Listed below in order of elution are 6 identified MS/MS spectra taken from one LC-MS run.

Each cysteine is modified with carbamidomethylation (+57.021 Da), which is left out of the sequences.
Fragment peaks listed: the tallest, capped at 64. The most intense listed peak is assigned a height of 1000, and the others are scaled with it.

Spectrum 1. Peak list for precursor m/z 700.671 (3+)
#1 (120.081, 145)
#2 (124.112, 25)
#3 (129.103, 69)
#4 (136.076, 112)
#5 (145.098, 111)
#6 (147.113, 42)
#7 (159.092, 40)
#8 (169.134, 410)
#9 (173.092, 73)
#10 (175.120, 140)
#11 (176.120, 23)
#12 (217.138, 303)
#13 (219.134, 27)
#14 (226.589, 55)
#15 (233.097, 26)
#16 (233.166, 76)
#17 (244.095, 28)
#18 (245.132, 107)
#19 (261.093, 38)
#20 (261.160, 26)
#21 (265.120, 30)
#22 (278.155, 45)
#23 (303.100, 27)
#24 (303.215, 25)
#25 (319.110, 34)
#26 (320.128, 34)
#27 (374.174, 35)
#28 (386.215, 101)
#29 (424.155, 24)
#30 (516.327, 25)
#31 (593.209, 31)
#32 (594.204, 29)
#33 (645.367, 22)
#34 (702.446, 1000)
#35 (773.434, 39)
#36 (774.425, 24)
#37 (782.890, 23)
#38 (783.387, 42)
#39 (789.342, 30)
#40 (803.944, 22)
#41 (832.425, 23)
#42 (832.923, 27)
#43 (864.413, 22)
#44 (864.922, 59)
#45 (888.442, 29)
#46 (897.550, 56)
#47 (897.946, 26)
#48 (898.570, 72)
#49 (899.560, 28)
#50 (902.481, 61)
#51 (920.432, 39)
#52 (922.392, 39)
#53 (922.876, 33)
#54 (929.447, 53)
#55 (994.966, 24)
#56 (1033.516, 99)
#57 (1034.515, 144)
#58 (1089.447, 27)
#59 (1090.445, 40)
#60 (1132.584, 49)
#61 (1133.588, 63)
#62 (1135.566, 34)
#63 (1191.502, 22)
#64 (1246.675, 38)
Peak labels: 175.120 y1 | 303.215 y2 | 516.327 y4 | 645.367 y5 | 773.434 y6 | 902.481 y7 | 1033.516 y8 | 1132.584 y9 | 245.132 b2 | 374.174 b3 | 217.138 a2 | 319.110 GNM(ox) internal | 424.155 MEY internal | 136.076 imm. Y | 1133.588 y9 13C
Rank 1: LMEYGNM(ox)LVMEQENVKR
Est. probability: 0.98
Chemical formula: C88H146N24O29S3
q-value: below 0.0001
Neutral mass: 2098.991 Da

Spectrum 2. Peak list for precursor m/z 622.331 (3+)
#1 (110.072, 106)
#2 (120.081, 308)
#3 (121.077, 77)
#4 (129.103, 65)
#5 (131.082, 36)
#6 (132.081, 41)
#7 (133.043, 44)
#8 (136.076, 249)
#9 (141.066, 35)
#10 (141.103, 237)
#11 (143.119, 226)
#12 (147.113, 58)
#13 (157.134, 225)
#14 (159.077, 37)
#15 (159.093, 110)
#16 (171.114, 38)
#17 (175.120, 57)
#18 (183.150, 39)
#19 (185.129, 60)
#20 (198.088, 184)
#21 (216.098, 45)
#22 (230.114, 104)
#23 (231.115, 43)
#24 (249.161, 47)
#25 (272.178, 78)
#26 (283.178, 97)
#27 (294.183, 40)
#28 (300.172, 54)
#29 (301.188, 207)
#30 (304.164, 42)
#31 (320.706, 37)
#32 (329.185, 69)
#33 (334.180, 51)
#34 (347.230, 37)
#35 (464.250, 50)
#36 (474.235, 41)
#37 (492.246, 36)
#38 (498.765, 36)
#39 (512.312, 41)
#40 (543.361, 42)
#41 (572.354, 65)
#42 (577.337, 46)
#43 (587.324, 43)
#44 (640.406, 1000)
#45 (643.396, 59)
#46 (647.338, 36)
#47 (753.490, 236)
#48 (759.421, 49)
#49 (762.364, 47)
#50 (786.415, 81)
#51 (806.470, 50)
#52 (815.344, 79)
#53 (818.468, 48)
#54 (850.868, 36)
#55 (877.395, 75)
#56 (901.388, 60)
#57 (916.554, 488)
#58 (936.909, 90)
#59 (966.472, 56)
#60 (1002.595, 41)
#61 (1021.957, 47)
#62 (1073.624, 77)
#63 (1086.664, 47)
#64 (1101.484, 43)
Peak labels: 175.120 y1 | 572.354 y5 | 643.396 y6 | 283.178 b3 | 786.415 b8 | 120.081 imm. F | 133.043 imm. C(cam) | 136.076 imm. Y
Rank 1: KPGGADLFICYAGVQLR
Est. probability: 0.90
Chemical formula: C84H133N23O23S
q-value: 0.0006
Neutral mass: 1863.971 Da

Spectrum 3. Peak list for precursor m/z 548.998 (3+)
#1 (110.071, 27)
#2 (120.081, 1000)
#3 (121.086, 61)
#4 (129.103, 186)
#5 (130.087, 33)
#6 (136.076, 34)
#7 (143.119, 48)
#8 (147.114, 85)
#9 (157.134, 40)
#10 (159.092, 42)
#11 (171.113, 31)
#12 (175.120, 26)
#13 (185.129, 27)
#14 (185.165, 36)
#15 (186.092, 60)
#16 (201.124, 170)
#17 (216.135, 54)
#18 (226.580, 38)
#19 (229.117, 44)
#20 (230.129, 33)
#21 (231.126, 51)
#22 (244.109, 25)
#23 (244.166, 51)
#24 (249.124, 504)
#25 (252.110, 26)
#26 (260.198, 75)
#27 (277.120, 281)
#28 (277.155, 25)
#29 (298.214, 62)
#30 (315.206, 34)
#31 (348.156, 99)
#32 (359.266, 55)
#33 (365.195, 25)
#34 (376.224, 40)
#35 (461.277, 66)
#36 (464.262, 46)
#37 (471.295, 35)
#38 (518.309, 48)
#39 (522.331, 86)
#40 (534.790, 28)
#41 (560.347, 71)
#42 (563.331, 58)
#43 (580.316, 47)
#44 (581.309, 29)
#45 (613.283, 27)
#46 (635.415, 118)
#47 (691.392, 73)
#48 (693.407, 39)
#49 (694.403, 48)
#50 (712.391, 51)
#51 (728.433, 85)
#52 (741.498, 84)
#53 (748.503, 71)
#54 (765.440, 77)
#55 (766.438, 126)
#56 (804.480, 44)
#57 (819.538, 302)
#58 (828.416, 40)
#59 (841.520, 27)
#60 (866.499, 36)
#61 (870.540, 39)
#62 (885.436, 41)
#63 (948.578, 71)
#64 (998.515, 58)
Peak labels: 147.114 y1 | 244.166 y2 | 315.206 y3 | 471.295 y5 | 728.433 y8 | 841.520 y9 | 252.110 b2 | 365.195 b3 | 464.262 b4 | 563.331 b5 | 691.392 b6 | 804.480 b7 | 129.103 y1-H2O | 130.087 y1-NH3 | 110.071 imm. H
Rank 1: NHIVVQILSAVGVAPK
Est. probability: 0.90
Chemical formula: C75H129N21O20
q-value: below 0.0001
Neutral mass: 1643.972 Da
Further peaks fit a co-eluting peptide: FEAIIYVLK (2+), giving 260.198 y2 | 277.120 b2 | 348.156 b3 | 359.266 y3 | 522.331 y4 | 635.415 y5 | 748.503 y6 | 819.538 y7 | 948.578 y8

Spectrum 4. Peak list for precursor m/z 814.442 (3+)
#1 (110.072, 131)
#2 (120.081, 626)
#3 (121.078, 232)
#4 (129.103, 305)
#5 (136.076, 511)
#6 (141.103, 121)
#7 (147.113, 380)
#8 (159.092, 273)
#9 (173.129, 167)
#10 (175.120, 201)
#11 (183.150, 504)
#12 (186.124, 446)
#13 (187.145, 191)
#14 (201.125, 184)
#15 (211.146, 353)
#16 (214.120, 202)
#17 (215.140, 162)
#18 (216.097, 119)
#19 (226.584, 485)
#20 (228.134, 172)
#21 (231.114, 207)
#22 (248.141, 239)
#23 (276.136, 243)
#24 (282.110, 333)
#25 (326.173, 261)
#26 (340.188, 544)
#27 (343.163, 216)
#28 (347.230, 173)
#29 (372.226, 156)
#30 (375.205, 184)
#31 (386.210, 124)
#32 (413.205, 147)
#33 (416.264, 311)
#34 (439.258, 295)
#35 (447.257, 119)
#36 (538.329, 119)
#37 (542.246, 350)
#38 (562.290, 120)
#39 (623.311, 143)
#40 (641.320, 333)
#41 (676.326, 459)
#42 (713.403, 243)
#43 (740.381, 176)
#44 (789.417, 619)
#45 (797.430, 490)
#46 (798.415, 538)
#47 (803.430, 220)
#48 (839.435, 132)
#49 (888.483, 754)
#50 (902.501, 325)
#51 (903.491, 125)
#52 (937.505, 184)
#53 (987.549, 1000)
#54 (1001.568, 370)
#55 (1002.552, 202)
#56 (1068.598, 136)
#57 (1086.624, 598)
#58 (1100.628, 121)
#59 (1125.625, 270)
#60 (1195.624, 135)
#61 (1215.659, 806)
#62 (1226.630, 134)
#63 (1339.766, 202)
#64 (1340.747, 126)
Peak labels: 147.113 y1 | 347.230 y3 | 1125.625 y10 | 1339.766 y12 | 276.136 b2 | 375.205 b3 | 129.103 y1-H2O | 215.140 y4-NH3++ | 248.141 a2 | 110.072 imm. H | 120.081 imm. F
Rank 1: QFVQDVSAGGITINDTVLHVTVK
Est. probability: 0.90
Chemical formula: C108H177N29O35
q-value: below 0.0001
Neutral mass: 2440.304 Da

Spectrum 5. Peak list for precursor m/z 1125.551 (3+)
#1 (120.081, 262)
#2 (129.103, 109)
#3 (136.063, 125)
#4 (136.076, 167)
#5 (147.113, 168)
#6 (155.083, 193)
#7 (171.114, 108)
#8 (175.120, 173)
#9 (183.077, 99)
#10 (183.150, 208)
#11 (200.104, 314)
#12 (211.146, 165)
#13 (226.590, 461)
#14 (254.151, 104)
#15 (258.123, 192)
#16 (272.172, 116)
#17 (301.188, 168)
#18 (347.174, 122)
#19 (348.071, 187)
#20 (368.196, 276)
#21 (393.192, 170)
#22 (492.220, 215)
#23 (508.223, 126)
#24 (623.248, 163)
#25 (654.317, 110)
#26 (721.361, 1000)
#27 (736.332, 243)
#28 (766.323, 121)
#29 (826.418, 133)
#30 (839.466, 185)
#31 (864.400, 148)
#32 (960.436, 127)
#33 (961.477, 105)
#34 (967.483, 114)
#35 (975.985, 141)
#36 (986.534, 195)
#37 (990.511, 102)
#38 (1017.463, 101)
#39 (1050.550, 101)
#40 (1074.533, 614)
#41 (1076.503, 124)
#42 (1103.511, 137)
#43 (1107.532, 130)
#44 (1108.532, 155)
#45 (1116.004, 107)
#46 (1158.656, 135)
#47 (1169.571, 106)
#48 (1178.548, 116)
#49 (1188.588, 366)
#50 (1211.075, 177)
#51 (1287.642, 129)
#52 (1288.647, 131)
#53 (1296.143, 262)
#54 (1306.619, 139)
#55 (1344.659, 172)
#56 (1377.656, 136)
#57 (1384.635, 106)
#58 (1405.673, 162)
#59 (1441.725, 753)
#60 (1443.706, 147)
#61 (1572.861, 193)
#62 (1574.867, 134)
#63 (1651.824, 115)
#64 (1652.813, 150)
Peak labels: 175.120 y1 | 393.192 y3 | 508.223 y4 | 623.248 y5 | 736.332 y6 | 864.400 y7 | 1074.533 y9 | 1188.588 y10 | 1287.642 y11 | 1344.659 y12 | 1441.725 y13 | 721.361 y13++ | 826.418 y15++ | 200.104 b2 | 347.174 b3 | 1405.673 b13 | 960.436 y8-NH3 | 183.077 b2-NH3 | 155.083 PG internal | 183.150 PL-CO internal | 211.146 PL internal | 254.151 PGV internal | 368.196 PGVN internal | 120.081 imm. F | 1288.647 y11 13C
Rank 1: AQFSSQDGDKLEVSSGSPLPGVNPLQLDDSMR
Est. probability: 0.90
Chemical formula: C142H228N40O53S
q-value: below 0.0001
Neutral mass: 3373.631 Da

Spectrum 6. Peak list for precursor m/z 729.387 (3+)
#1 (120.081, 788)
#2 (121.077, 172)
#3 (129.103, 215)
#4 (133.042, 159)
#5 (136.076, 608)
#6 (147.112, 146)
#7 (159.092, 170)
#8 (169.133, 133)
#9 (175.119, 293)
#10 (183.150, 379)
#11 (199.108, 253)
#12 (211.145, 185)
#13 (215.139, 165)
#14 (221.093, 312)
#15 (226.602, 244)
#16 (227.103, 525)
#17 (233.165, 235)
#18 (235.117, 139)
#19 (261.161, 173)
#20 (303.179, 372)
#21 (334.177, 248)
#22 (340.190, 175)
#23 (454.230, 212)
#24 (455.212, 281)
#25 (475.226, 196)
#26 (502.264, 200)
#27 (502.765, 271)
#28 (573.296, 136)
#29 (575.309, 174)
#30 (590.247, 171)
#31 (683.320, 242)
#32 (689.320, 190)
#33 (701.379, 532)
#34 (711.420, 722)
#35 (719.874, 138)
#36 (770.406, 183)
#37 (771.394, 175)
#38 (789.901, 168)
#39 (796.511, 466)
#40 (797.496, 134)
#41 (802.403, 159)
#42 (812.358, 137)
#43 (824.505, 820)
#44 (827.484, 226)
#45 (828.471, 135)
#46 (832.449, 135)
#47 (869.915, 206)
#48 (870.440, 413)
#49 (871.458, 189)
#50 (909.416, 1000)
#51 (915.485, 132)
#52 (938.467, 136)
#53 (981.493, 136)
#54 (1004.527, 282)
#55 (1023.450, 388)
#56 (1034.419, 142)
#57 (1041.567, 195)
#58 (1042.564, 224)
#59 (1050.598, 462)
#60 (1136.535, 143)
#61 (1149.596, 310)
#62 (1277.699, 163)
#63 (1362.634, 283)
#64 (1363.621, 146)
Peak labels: 175.119 y1 | 683.320 y5 | 812.358 y6 | 909.416 y7 | 455.212 y7++ | 1023.450 y8 | 1136.535 y9 | 1362.634 y11 | 711.420 b6 | 824.505 b7 | 1050.598 b9 | 1277.699 b11 | 796.511 a7 | 454.230 NIPE internal | 136.076 imm. Y
Rank 1: LRVDINIPELNPEMDVYR
Est. probability: 0.90
Chemical formula: C96H156N26O30S
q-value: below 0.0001
Neutral mass: 2185.139 Da

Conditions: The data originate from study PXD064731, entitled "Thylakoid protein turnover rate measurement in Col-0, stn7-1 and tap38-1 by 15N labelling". The sample was obtained from Arabidopsis thaliana. Conditions of this sample: strain: Col-0; genotype: wild type; treatment: 15N metabolic labelling. Protease for the digest: trypsin. Measured on Orbitrap Exploris 240 (HCD).